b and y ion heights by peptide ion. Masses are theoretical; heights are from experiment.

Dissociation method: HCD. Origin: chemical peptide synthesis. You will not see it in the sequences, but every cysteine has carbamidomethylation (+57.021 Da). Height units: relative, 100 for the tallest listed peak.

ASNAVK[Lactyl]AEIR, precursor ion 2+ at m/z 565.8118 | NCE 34
159.076	17	b2
175.119	37	y1
273.119	23	b3
288.203	24	y2
344.156	22	b4
344.703	3	y5++
394.237	5	y6++
417.246	8	y3
429.756	1	y7++
443.225	5	b5
488.283	34	y4
643.341	8	b6
688.399	100	y5
714.378	4	b7
787.467	71	y6
858.504	36	y7
972.547	15	y8
1059.579	2	y9

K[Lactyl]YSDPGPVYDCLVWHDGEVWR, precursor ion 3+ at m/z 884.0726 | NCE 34
175.119	26	y1
361.198	14	y2
364.187	49	b2
449.712	16	y7++
451.219	41	b3
460.267	12	y3
542.752	6	y8++
566.246	24	b4
589.309	5	y4
592.286	4	y9++
646.331	67	y5
663.298	3	b5
720.320	8	b6
761.358	38	y6
898.417	68	y7
916.441	6	b8
994.460	29	y16++
1084.496	100	y8
1183.564	48	y9
1296.648	15	y10
1987.912	5	y16

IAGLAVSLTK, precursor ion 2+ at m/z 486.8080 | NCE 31
147.113	24	y1
185.128	100	b2
242.150	64	b3
248.160	16	y2
355.234	2	b4
361.245	12	y3
366.237	4	y7++
426.271	5	b5
448.277	28	y4
525.340	1	b6
547.345	22	y5
612.372	1	b7
618.382	52	y6
731.466	11	y7
788.488	99	y8
826.503	1	b9
859.525	76	y9